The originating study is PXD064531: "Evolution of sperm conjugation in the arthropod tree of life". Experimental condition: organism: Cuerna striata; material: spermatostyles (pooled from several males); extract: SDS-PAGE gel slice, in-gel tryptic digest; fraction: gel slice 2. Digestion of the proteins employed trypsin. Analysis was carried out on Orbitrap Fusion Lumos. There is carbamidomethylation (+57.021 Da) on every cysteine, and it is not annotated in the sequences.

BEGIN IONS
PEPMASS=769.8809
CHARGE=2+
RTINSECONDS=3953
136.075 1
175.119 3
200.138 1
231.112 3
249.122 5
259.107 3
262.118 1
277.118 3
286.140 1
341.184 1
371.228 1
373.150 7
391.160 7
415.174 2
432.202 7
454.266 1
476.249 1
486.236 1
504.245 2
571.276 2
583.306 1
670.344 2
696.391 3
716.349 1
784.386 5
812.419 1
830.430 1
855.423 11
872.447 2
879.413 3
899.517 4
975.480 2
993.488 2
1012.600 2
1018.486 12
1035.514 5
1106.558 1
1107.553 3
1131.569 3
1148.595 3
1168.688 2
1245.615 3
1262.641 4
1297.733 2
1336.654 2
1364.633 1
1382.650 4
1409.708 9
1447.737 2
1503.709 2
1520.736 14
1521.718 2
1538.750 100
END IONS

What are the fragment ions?
175.119: y1 +R; 432.202: y3 +PC; 872.447: y7; 1035.514: y8 +Y; 1148.595: y9 +L; 1262.641: y10 +N; 1409.708: y11 +F; 277.118: b2 +EF; 391.160: b3 +N; 504.245: b4 +L; 1107.553: b9; 1364.633: b11 +PC; 415.174: y3-NH3; 571.276: y4-NH3; 670.344: y5-NH3; 784.386: y6-NH3; 855.423: y7-NH3; 1018.486: y8-NH3; 1131.569: y9-NH3; 1245.615: y10-NH3; 259.107: b2-H2O; 373.150: b3-H2O; 486.236: b4-H2O; 249.122: a2; 476.249: a4; 1538.750: p; 136.075: imm Y

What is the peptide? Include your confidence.
EFNLYANVRPCR
Probability: 99%
Probably co-isolated: LKEGVLPDKLEIGK [z=2] - 371.228: b3; 899.517: y8; 1012.600: y9; 1168.688: y11; 1297.733: y12